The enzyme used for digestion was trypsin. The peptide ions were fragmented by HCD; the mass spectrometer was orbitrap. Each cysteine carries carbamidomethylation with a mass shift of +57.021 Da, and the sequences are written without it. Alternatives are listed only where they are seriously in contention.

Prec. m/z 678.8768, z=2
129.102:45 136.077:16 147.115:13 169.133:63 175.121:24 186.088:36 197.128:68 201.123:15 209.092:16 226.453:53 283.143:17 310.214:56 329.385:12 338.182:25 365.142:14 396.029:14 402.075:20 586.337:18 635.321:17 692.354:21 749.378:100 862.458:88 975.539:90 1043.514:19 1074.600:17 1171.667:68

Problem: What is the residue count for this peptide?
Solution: 13 amino acid residues.

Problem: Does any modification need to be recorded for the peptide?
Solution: No.

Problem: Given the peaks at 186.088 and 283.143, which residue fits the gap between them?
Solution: Measured gap 97.055 versus residue mass 97.053: a match to proline (P).

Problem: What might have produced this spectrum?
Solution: GQPVLIGTTSVER 99%

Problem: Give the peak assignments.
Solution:
y1: 175.121
y6: 692.354
y7: 749.378
y8: 862.458
y9: 975.539
y10: 1074.600
y11: 1171.667
y11^2: 586.337
b2: 186.088
b3: 283.143
int PV-28: 169.133
int PV: 197.128
int PVL: 310.214